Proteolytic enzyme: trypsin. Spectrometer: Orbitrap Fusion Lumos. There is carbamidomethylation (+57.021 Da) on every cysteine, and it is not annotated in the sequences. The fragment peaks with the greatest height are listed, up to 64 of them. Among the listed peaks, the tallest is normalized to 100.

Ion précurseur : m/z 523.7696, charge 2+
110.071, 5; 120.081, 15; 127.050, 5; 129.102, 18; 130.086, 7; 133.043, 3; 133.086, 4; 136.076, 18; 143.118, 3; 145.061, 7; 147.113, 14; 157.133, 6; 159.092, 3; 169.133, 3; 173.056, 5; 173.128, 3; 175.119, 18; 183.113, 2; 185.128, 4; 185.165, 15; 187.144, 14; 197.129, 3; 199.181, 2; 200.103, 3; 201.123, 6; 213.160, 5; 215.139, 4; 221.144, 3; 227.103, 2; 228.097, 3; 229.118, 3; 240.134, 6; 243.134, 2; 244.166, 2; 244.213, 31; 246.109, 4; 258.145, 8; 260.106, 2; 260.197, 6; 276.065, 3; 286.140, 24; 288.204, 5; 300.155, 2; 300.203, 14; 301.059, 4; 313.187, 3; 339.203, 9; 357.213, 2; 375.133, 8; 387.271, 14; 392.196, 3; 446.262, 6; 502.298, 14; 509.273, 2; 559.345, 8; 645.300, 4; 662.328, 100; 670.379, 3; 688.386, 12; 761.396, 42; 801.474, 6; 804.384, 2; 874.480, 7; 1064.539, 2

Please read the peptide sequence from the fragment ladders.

Precursor m/z 523.7696, charge 2+, neutral mass 1045.525 Da.

Series: y; read from: C-terminus; start: water plus a proton (19.018):
y1 175.119: +156.101 = R
y2 288.204: +113.085 = L/I
y3 387.271: +99.067 = V
y4 502.298: +115.027 = D
y5 662.328: +160.030 = C(+57.02)
y6 761.396: +99.068 = V
y7 874.480: +113.084 = L/I
MH+ exceeds the last y ion by 172.05, corresponding to maybe D + G; order not shown

b series, N-terminal residue first, counted from a proton (1.007):
b2 173.056: +172.049 = maybe D + G; order not shown
b3 286.140: +113.084 = L/I

These steps get as far as [172.049 Da]LVCDVLR, leaving the gaps open. Mass does not tell L from I, so L stands for either.

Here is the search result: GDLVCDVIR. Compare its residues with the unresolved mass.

172.049: GD, 172.048 by calculation
The whole peptide comes to 1045.523 Da, against 1045.525 measured.

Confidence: near certain
Peak identities:
Imm-C(cam): 133.043
a2: 145.061
b2: 173.056
y1: 175.119
int LV-CO: 185.165
int DL-CO: 201.123
int LV: 213.160
int DL: 229.118
a3: 258.145
int VC: 260.106
int CD: 276.065
b3: 286.140
y2: 288.204
int VCD: 375.133
y3: 387.271
y4: 502.298
y5-NH3: 645.300
y5: 662.328
y6: 761.396
y7: 874.480